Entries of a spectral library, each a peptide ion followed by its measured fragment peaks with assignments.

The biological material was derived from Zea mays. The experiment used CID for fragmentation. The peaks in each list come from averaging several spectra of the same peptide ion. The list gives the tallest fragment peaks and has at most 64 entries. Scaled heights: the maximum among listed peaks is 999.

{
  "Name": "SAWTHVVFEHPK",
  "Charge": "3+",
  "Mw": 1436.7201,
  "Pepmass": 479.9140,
  "ms2": [[244.159, 190, "y2"], [381.217, 100, "y3"], [389.170, 88], [421.546, 104], [425.188, 284, "WTH internal"], [426.181, 68], [451.227, 120], [496.221, 104, "AWTH internal"], [496.759, 582, "y8²⁺"], [510.257, 179, "y4"], [524.252, 180, "WTHV internal"], [547.283, 504, "y9²⁺"], [575.788, 84], [576.779, 89], [583.252, 78, "b5"], [584.306, 98], [595.295, 62], [613.303, 95], [623.323, 199], [631.810, 222, "y10-NH3²⁺"], [632.312, 351], [640.320, 999, "y10²⁺"], [657.325, 623, "y5"], [666.840, 139, "y11-H2O²⁺"], [675.842, 435, "y11²⁺"], [682.323, 172, "b6"], [749.360, 121], [756.390, 996, "y6"], [855.457, 488, "y7"], [857.458, 123], [871.433, 48], [899.431, 173], [901.432, 82], [942.477, 54], [993.514, 134], [1008.486, 80], [1036.490, 70], [1093.559, 131, "y9"]]
}
Estimated confidence: 0.99

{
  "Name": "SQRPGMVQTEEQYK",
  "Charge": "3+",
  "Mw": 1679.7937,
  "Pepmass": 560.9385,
  "ms2": [[310.172, 96, "y2"], [364.689, 58], [372.191, 104, "b3"], [378.690, 141, "b7²⁺"], [379.187, 58, "b7²⁺ 13C"], [438.224, 68, "y3"], [518.621, 189], [526.266, 222, "b5"], [549.255, 124, "y4-H2O"], [554.926, 111, "precursor-H2O³⁺"], [567.268, 150, "y4"], [629.310, 202, "a6"], [640.276, 84, "b6-NH3"], [651.256, 43], [657.303, 999, "b6"], [678.297, 82, "y5-H2O"], [696.309, 283, "y5"], [724.839, 86, "y12-NH3²⁺"], [728.376, 204, "a7"], [733.347, 120, "y12²⁺"], [733.847, 120, "y12²⁺ 13C"], [756.369, 609, "b7"], [797.355, 854, "y6"], [884.428, 116, "b8"], [890.380, 55], [907.401, 111, "y7-H2O"], [908.388, 347, "y7-NH3"], [925.412, 420, "y7"], [1024.484, 72, "y8"]]
}
Estimated confidence: 0.99

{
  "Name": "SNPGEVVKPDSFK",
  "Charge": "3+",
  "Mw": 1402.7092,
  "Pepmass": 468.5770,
  "ms2": [[284.118, 208, "PGE internal"], [300.114, 98, "PDS internal"], [355.190, 92], [381.207, 125, "y3"], [383.185, 212, "PGEV internal"], [419.187, 69], [428.207, 91, "KPDS internal"], [463.176, 82], [496.231, 166, "y4"], [553.291, 109, "y10²⁺"], [557.263, 43], [575.271, 179, "y5-H2O"], [593.283, 999, "y5"], [601.815, 211, "y11²⁺"], [656.397, 156], [721.376, 398, "y6"], [820.444, 304, "y7"], [919.514, 141, "y8"], [1048.551, 79, "y9"], [1105.575, 135, "y10"]]
}
Estimated confidence: 0.99

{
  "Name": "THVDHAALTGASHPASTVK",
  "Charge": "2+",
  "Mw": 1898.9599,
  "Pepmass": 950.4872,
  "ms2": [[175.174, 28], [183.716, 28], [208.682, 28], [336.322, 28], [353.170, 28], [406.643, 28], [409.617, 28], [434.260, 467, "y4"], [453.195, 172, "b4"], [508.518, 28], [558.263, 369], [585.397, 28], [590.259, 215, "b5"], [592.246, 194], [593.299, 344], [594.410, 61], [602.340, 999, "y6"], [603.336, 311, "y6 13C"], [604.468, 98], [615.992, 28], [654.305, 218], [661.301, 215, "b6"], [662.304, 246], [663.128, 34], [663.295, 169], [675.585, 28], [733.851, 329, "b15²⁺"], [760.436, 28], [808.390, 283], [831.920, 274], [832.422, 710], [845.413, 489, "b8"], [877.425, 366, "b18²⁺"], [877.916, 280, "b18²⁺ 13C"], [886.950, 474], [890.940, 71, "y18-H2O²⁺"], [899.494, 154], [941.471, 756, "precursor-H2O²⁺"], [942.457, 354], [946.471, 363, "b9"], [946.680, 34], [952.090, 166], [952.139, 243], [952.222, 311], [952.322, 261], [952.957, 160], [953.527, 92], [954.482, 270, "y10"], [954.594, 74], [954.770, 104], [955.384, 108], [955.828, 80], [964.981, 191], [978.525, 200], [1033.508, 375], [1049.526, 123], [1055.535, 154, "y11"], [1055.679, 148], [1074.518, 132, "b11"], [1168.619, 209, "y12"], [1240.659, 369], [1255.620, 181], [1299.581, 387], [1311.678, 188]]
}
Estimated confidence: 0.95